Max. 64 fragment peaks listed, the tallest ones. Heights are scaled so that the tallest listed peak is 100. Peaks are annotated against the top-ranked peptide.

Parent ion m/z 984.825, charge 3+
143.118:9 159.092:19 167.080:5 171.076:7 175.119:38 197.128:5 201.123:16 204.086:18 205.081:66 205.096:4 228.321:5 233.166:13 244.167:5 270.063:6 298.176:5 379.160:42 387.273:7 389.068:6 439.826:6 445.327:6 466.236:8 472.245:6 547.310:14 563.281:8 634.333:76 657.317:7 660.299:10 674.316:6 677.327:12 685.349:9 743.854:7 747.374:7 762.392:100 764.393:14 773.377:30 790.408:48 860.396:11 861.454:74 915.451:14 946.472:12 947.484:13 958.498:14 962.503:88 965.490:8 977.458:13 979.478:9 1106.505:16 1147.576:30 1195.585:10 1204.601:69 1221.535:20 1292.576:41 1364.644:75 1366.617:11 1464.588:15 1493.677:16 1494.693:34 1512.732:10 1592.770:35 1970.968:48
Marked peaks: 175.119: y1 | 387.273: y3 | 547.310: y4 | 634.333: y5 | 762.392: y6 | 861.454: y7 | 962.503: y8 | 1147.576: y10 | 1204.601: y11 | 1364.644: y12 | 1493.677: y13 | 1592.770: y14 | 946.472: y17 2+ | 1195.585: y22 2+ | 379.160: b3 | 563.281: b5 | 677.327: b6 | 790.408: b7 | 674.316: y12-NH3 2+ | 1970.968: y18-H2O | 660.299: b6-NH3 | 773.377: b7-NH3 | 201.123: internal-IS | 298.176: internal-PSL
Best candidate: SYQLANISSPSLVVEC[Carbamidomethyl]GGQTVQSC[Carbamidomethyl]VIR - 99%
Modified residues: carbamidomethylation on C16 and carbamidomethylation on C24
Formula: C124H206N36O43S2
Matched intensity: 65%
Cleavages seen: 17 of 26
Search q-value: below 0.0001
Protein match: Dysferlin (DYSF, O75923)
Protein positions: 1346-1372
Organism: Homo sapiens
Observed mass: 2951.453 Da
Order not shown by the fragments: S1-Q3, L4-A5, S8-P10, S11-V13, G18-Q19, V25-I26

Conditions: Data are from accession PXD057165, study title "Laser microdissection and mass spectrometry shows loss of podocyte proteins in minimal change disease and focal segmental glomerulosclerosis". The specimen is from Homo sapiens. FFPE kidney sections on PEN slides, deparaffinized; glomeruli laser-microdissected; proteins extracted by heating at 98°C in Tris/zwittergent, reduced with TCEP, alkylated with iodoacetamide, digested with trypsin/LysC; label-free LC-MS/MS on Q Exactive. Protease for the digest: trypsin. Acquisition was done on Q Exactive.